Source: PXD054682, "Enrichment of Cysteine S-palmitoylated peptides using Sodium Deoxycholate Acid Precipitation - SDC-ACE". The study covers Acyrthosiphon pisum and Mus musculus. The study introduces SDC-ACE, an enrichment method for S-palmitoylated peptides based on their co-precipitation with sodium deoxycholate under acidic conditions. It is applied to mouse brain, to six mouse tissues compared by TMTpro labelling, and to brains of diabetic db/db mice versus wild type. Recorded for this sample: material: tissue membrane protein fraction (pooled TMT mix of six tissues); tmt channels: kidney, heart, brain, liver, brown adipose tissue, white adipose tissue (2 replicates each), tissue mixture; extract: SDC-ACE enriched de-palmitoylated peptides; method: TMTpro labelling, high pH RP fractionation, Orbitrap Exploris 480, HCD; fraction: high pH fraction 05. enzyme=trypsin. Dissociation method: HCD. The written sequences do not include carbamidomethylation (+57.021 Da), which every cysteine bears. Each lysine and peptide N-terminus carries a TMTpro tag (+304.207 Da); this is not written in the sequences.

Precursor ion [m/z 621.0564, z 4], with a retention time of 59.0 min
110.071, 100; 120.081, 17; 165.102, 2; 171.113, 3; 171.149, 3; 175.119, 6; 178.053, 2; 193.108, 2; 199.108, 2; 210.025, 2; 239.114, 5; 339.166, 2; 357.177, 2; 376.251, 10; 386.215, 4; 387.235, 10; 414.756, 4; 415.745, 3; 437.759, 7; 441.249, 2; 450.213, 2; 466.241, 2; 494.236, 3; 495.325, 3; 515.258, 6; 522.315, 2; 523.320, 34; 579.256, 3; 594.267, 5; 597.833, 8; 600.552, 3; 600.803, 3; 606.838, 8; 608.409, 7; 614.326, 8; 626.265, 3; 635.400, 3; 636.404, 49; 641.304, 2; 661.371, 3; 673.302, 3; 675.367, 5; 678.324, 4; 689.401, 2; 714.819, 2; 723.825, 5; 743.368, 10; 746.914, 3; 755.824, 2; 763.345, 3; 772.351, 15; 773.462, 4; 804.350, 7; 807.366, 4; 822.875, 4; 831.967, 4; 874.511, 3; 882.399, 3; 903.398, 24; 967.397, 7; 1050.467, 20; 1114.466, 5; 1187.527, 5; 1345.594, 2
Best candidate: AFIHTPTGTHFCEVEQM[Oxidation]R, confident
Modifications: oxidation on M17
Elemental formula: C102[13C]7H166N28[15N]2O32S2
Precursor error: +2.6 ppm
Bond coverage: 14 of 17
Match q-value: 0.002
From protein: Uricase (Uox, P25688)
Position in protein: 130-147
Protein's organism: Mus musculus
Stretches of unproven order: T7-T9, Q16-M17
Identified fragments: {"110.07": "imm. H", "120.08": "imm. F", "171.11": "int(TP-28)", "175.12": "y1", "199.11": "int(TP)", "239.11": "int(HT)", "339.17": "int(VEQ-18)", "357.18": "int(VEQ)", "376.25": "b1", "386.22": "y3-64", "387.24": "b4^2", "437.76": "b5^2", "450.21": "y3", "494.24": "int(PTGTH)", "495.33": "a2", "515.26": "y4-64", "523.32": "b2", "579.26": "y4", "594.27": "y9-64^2", "606.84": "b9-18^2", "608.41": "a3", "614.33": "y5-64", "626.27": "y9^2", "636.40": "b3", "641.30": "int(PTGTHF)", "675.37": "b10-18^2", "678.32": "y5", "723.83": "y12-64^2", "743.37": "y6-64", "755.82": "y12^2", "772.35": "y13-64^2", "773.46": "b4", "804.35": "y13^2", "807.37": "y6", "874.51": "b5", "903.40": "y7-64", "967.40": "y7", "1050.47": "y8-64", "1114.47": "y8", "1187.53": "y9-64", "1345.59": "y11-64"}